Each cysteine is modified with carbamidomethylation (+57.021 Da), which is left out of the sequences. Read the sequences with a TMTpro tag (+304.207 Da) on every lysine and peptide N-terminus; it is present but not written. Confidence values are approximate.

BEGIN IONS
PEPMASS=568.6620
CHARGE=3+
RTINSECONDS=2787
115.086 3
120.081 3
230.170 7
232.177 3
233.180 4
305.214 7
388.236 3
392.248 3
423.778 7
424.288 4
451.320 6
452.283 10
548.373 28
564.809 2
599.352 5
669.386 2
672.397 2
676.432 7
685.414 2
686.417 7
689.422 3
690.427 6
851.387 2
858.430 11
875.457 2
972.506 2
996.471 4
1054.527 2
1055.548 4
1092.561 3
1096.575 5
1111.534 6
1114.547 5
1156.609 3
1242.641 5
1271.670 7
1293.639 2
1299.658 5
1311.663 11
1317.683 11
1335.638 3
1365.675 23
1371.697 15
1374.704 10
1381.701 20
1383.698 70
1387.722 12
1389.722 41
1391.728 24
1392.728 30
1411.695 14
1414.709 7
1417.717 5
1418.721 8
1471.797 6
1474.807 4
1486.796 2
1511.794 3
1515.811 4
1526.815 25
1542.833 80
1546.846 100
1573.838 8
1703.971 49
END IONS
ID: FFSGDR[Methyl]GAPK [0.40]
Neutral mass: 1702.964 Da
Ion assignments:
451.320	y(1)
548.373	y(2)
676.432	y(4)
423.778	y(5)++
452.283	b(1)
599.352	b(2)
858.430	b(5)
1156.609	b(8)
424.288	a(1)
1703.971	p
120.081	imm(F)
305.214	tag ion

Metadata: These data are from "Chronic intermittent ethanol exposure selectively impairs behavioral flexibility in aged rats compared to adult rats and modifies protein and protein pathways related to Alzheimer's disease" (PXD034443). Sample origin: Rattus norvegicus. Recorded for this sample: material: hippocampus; time: aged (70 weeks old at start); tmt mix: ethanol gavage and water gavage rats; fraction: 5. The digestion used trypsin. The instrument in this experiment was Q Exactive HF.